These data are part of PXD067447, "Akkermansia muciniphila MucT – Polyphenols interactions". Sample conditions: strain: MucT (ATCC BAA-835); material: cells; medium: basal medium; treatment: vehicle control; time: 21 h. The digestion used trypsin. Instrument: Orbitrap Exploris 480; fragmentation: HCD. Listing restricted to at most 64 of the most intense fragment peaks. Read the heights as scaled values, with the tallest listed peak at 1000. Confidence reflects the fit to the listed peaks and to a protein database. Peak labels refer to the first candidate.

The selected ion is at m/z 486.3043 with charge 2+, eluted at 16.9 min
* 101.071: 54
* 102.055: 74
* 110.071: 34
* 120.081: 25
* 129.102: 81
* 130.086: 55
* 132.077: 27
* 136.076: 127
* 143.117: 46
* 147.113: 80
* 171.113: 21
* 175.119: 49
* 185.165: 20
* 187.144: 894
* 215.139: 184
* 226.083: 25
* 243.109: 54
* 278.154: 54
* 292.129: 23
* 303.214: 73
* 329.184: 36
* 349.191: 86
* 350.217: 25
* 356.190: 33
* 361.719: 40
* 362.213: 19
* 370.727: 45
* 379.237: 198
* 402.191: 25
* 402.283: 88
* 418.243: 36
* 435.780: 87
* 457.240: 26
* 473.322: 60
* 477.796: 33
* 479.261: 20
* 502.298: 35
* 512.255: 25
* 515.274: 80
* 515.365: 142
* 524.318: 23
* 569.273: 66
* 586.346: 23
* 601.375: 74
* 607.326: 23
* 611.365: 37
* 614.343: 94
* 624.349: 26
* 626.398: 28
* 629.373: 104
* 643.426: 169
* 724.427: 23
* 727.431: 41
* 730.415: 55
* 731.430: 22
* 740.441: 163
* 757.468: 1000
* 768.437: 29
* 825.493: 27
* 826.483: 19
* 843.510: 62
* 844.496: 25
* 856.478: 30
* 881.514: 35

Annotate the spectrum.
y1 +K 147.113; y2 +R 303.214; y3 +V 402.283; y4 +L 515.365; y5 +Q 643.426; y6 +N 757.468; y6++ 379.237; y7++ +I 435.780; b2 +TI 215.139; b3 +N 329.184; b4 +Q 457.240; b7 +LVR 825.493; y1-H2O 129.102; y1-NH3 130.086; y5-NH3 626.398; y6-NH3 740.441; y6-NH3++ 370.727; a2 187.144; internal NQ 243.109; internal INQ 356.190; immonium Q 101.071

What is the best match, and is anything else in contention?
TINQLVRK - very high

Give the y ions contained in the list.
y1, y2, y3, y4, y5, y6 and y7.

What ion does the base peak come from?
The peak at m/z 757.468 comes from y6, that is, the last 6 residues (NQLVRK), charge 1+.